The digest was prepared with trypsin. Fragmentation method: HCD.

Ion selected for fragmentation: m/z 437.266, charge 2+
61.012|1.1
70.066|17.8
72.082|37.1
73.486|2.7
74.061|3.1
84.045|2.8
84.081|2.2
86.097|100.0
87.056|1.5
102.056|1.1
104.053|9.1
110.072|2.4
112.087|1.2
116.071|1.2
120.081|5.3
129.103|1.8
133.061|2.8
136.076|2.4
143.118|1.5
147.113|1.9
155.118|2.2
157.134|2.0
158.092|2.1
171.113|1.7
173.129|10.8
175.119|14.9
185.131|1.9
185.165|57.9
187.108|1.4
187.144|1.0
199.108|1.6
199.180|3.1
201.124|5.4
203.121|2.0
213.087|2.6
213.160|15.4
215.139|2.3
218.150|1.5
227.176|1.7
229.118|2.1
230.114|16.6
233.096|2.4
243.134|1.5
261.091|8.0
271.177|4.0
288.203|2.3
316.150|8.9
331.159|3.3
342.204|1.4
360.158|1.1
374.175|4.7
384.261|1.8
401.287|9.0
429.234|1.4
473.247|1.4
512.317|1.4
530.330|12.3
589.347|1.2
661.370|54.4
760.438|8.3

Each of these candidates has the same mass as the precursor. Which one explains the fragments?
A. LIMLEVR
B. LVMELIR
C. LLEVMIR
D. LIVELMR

(B)
Matching the b and y ions to the spectrum gives 3 for A, 8 for B, 4 for C and 3 for D.

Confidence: 99%
Identified fragments:
- imm V, 72.082
- imm E-H2O, 84.045
- imm L/I, 86.097
- imm E, 102.056
- imm M, 104.053
- imm R-NH3, 112.087
- y1-NH3, 158.092
- y1, 175.119
- a2, 185.165
- int LI-CO, 199.180
- b2, 213.160
- int EL-CO, 215.139
- int LI, 227.176
- int ME-CO, 233.096
- int EL, 243.134
- int ME, 261.091
- y2-NH3, 271.177
- y2, 288.203
- int VME, 360.158
- int MEL, 374.175
- y3-NH3, 384.261
- y3, 401.287
- b4, 473.247
- y4-H2O, 512.317
- y4, 530.330
- y5, 661.370
- y6, 760.438